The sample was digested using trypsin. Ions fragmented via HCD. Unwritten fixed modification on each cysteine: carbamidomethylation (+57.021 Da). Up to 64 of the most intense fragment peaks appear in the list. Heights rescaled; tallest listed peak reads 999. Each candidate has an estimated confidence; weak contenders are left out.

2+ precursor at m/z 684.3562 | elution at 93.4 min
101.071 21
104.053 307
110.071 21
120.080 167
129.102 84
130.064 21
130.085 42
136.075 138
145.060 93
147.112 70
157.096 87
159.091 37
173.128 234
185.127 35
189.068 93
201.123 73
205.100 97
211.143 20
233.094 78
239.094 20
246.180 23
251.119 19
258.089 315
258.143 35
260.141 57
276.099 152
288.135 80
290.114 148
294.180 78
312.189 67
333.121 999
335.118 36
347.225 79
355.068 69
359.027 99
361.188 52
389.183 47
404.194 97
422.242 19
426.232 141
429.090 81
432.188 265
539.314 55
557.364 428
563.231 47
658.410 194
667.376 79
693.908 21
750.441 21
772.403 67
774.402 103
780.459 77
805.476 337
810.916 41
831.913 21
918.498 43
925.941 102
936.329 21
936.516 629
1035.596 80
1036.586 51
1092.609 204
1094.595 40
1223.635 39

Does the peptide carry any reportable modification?
Yes, report carbamylation on the N-terminus.

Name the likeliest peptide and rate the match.
* (+43.01)-TMGVMFTPLTVK, very strong

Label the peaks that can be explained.
imm(M)	104.05
imm(F)	120.08
y1-H2O	129.10
y1-NH3	130.09
b1	145.06
y1	147.11
internal-GV	157.10
internal-TV-CO	173.13
internal-MG	189.07
internal-TV	201.12
internal-PL	211.14
y2	246.18
b2-H2O	258.09
b2	276.10
internal-MGV	288.14
internal-TPL-H2O	294.18
internal-TPL	312.19
b3	333.12
y3	347.23
a4	404.19
b4	432.19
y5	557.36
b5	563.23
y6	658.41
y7	805.48
y8-H2O	918.50
y8	936.52
y10	1092.61
y11	1223.64

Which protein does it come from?
Eukaryotic translation initiation factor 3 subunit F (EIF3F, O00303), residues 227 to 238.

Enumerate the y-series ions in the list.
y1, y2, y3, y5, y6, y7, y8, y10 and y11.

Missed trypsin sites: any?
No, none.